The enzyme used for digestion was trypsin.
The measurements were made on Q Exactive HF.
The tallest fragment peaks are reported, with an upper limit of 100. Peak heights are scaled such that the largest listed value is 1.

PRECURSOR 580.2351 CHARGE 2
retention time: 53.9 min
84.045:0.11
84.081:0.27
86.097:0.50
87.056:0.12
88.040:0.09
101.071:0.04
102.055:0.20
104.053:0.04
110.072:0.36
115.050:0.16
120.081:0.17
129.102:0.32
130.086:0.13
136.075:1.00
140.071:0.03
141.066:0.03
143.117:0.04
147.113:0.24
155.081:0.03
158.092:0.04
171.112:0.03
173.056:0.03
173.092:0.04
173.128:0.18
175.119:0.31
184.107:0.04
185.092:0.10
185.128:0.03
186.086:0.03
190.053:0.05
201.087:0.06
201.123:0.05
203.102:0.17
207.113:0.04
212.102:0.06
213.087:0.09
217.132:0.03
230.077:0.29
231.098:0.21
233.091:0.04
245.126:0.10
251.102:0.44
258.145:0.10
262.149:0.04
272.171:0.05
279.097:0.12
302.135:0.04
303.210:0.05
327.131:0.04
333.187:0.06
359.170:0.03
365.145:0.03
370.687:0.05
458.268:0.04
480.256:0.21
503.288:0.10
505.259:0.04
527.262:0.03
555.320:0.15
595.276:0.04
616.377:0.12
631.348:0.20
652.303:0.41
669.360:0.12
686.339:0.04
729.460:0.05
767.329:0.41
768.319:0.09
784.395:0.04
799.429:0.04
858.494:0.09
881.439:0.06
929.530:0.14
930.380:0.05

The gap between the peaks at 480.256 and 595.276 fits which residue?
The gap comes to 115.020. The residue that fits is aspartate (D), residue mass 115.027.

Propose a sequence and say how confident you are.
GGDYDGDFASR
Estimated confidence: 99%
Other contenders: none in contention

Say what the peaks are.
imm(Y): 136.075
y7: 767.329
y6: 652.303
y1: 175.119
b3: 230.077
y4: 480.256
imm(F): 120.081
b2: 115.050
a2: 87.056
y2-NH3: 245.126
imm(D): 88.040
y3: 333.187
y1-NH3: 158.092
y2: 262.149
y5: 595.276